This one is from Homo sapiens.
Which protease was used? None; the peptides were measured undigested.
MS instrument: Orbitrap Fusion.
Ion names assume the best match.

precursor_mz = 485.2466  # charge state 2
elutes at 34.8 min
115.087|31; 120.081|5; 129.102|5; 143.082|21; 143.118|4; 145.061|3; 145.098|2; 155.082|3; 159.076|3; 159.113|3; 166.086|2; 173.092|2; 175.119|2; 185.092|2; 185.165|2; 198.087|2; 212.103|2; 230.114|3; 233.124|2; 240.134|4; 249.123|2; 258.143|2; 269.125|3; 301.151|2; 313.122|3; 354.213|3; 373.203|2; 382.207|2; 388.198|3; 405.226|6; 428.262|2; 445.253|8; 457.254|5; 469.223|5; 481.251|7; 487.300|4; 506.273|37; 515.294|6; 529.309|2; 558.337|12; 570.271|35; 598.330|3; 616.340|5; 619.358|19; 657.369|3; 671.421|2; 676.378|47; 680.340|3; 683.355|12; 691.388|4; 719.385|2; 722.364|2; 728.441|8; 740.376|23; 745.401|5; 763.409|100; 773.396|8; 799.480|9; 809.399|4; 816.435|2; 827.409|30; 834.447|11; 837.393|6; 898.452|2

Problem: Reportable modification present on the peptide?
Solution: Yes, this peptide carries oxidation on M8.

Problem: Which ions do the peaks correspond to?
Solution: 166.086 y1 +F, 313.122 y2 +M(ox), 469.223 y3 +R, 570.271 y4 +T, 683.355 y5 +L, 740.376 y6 +G, 827.409 y7 +S, 898.452 y8 +A, 143.082 b2 +AA, 230.114 b3 +S, 657.369 b7, 249.123 y2-CH4SO, 405.226 y3-CH4SO, 506.273 y4-CH4SO, 619.358 y5-CH4SO, 676.378 y6-CH4SO, 722.364 y6-H2O, 763.409 y7-CH4SO, 809.399 y7-H2O, 834.447 y8-CH4SO, 212.103 b3-H2O, 269.125 b4-H2O, 382.207 b5-H2O, 115.087 a2, 240.134 int. SGL-H2O, 258.143 int. SGL, 428.262 int. GLTR, 120.081 immonium F

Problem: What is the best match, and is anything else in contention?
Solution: AASGLTRM(ox)F
Certainty: 99%

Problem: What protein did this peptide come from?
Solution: Protein rogdi homolog (ROGDI, Q9GZN7), residues 172 to 180.

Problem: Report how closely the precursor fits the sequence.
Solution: Using the theoretical m/z of 485.2448, one obtains an error of +3.8 ppm.